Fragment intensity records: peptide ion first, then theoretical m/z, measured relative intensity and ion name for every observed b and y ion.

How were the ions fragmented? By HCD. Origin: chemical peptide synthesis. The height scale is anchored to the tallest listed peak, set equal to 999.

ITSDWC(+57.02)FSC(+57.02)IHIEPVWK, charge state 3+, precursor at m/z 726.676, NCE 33
<147.113, 450> (y1+)
<215.139, 679> (b2+)
<333.192, 999> (y2+)
<417.198, 110> (b4+)
<432.261, 80> (y3+)
<454.753, 90> (y7++)
<511.295, 30> (y8++)
<529.313, 979> (y4+)
<591.310, 130> (y9++)
<634.826, 220> (y10++)
<658.356, 350> (y5+)
<708.361, 410> (y11++)
<771.440, 320> (y6+)
<788.376, 549> (y12++)
<881.416, 320> (y13++)
<908.499, 609> (y7+)
<938.929, 110> (y14++)
<982.445, 280> (y15++)
<1021.583, 170> (y8+)
<1032.969, 150> (y16++)
<1181.614, 160> (y9+)
<1268.646, 300> (y10+)
<1415.714, 210> (y11+)
<1575.745, 80> (y12+)

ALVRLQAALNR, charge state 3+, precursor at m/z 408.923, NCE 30
<175.119, 40> (y1+)
<185.128, 70> (b2+)
<289.162, 30> (y2+)
<402.246, 80> (y3+)
<471.286, 100> (y8++)
<473.283, 70> (y4+)
<520.820, 999> (y9++)
<544.320, 90> (y5+)
<577.362, 210> (y10++)
<672.379, 20> (y6+)
<681.441, 30> (b6+)
<752.478, 30> (b7+)
<785.463, 30> (y7+)

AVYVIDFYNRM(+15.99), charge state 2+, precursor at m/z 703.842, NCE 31
<166.053, 10> (y1+)
<171.113, 350> (b2+)
<322.154, 50> (y2+)
<334.176, 999> (b3+)
<433.245, 280> (b4+)
<436.197, 120> (y3+)
<487.724, 20> (y7++)
<546.329, 20> (b5+)
<599.261, 190> (y4+)
<746.329, 340> (y5+)
<861.356, 749> (y6+)
<974.440, 809> (y7+)
<1073.508, 250> (y8+)
<1236.572, 180> (y9+)

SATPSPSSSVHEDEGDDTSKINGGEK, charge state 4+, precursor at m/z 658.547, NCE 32
<147.113, 86> (y1+)
<159.076, 500> (b2+)
<260.124, 300> (b3+)
<373.214, 29> (y7++)
<390.198, 143> (y4+)
<416.730, 29> (y8++)
<467.254, 128> (y9++)
<504.241, 128> (y5+)
<524.767, 128> (y10++)
<577.587, 86> (y16+++)
<582.281, 29> (y11++)
<610.791, 100> (y12++)
<617.325, 157> (y6+)
<639.620, 14> (y18+++)
<668.631, 86> (y19+++)
<675.313, 100> (y13++)
<697.642, 114> (y20+++)
<729.993, 999> (y21+++)
<732.826, 71> (y14++)
<745.420, 57> (y7+)
<759.003, 357> (y22+++)
<786.011, 29> (b24+++)
<791.354, 171> (y23+++)
<797.347, 143> (y15++)
<825.037, 14> (y24+++)
<832.452, 86> (y8+)
<865.877, 200> (y16++)
<915.411, 43> (y17++)
<933.500, 57> (y9+)
<958.927, 43> (y18++)
<1002.443, 71> (y19++)
<1045.959, 71> (y20++)
<1048.527, 29> (y10+)
<1094.485, 271> (y21++)
<1138.001, 57> (y22++)
<1220.575, 29> (y12+)
<1349.618, 29> (y13+)
<1464.645, 29> (y14+)

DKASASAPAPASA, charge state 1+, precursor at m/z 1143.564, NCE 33
<177.087, 30> (y2+)
<244.129, 50> (b2+)
<248.124, 10> (y3+)
<315.166, 80> (b3+)
<345.177, 999> (y4+)
<402.198, 60> (b4+)
<416.214, 80> (y5+)
<473.235, 170> (b5+)
<513.267, 799> (y6+)
<560.267, 110> (b6+)
<584.304, 210> (y7+)
<631.305, 480> (b7+)
<671.336, 50> (y8+)
<728.357, 90> (b8+)
<742.373, 20> (y9+)
<799.394, 410> (b9+)
<829.405, 20> (y10+)
<896.447, 30> (b10+)
<900.442, 10> (y11+)
<967.484, 80> (b11+)
<1028.537, 30> (y12+)
<1054.516, 60> (b12+)

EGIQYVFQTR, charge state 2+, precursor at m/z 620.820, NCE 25
<175.119, 50> (y1+)
<187.071, 180> (b2+)
<276.167, 150> (y2+)
<300.155, 140> (b3+)
<325.685, 20> (y5++)
<404.225, 200> (y3+)
<428.214, 130> (b4+)
<471.246, 140> (y7++)
<527.788, 50> (y8++)
<551.294, 919> (y4+)
<591.277, 90> (b5+)
<650.362, 749> (y5+)
<690.346, 60> (b6+)
<813.425, 999> (y6+)
<837.414, 20> (b7+)
<941.484, 460> (y7+)
<1054.568, 10> (y8+)

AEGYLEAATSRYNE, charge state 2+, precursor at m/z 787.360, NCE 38
<148.060, 70> (y1+)
<201.087, 789> (b2+)
<258.108, 799> (b3+)
<262.103, 60> (y2+)
<421.172, 120> (b4+)
<425.167, 30> (y3+)
<534.256, 50> (b5+)
<581.268, 100> (y4+)
<668.300, 200> (y5+)
<734.336, 20> (b7+)
<769.348, 350> (y6+)
<840.385, 490> (y7+)
<911.422, 999> (y8+)
<1040.464, 829> (y9+)
<1149.553, 20> (b11+)
<1153.548, 500> (y10+)
<1312.617, 10> (b12+)
<1316.612, 40> (y11+)
<1373.633, 110> (y12+)

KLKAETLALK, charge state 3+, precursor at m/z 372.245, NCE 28
<147.113, 999> (y1+)
<222.663, 46> (y4++)
<242.186, 261> (b2+)
<260.197, 400> (y2+)
<273.186, 31> (y5++)
<331.234, 799> (y3+)
<336.208, 31> (b6++)
<370.281, 31> (b3+)
<392.750, 46> (b7++)
<437.274, 354> (y8++)
<441.318, 31> (b4+)
<444.318, 415> (y4+)
<484.811, 77> (b9++)
<493.816, 400> (y9++)
<545.366, 384> (y5+)
<570.361, 77> (b5+)
<671.409, 77> (b6+)
<674.408, 123> (y6+)
<745.445, 615> (y7+)
<784.493, 61> (b7+)
<855.530, 215> (b8+)
<873.540, 61> (y8+)

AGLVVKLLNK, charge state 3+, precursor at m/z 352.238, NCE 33
<129.066, 270> (b2+)
<147.113, 460> (y1+)
<242.150, 190> (b3+)
<261.156, 859> (y2+)
<308.213, 150> (y5++)
<341.218, 90> (b4+)
<357.747, 150> (y6++)
<374.240, 699> (y3+)
<407.281, 210> (y7++)
<463.823, 40> (y8++)
<487.324, 909> (y4+)
<492.334, 50> (y9++)
<568.382, 50> (b6+)
<615.419, 999> (y5+)
<714.487, 769> (y6+)
<813.556, 280> (y7+)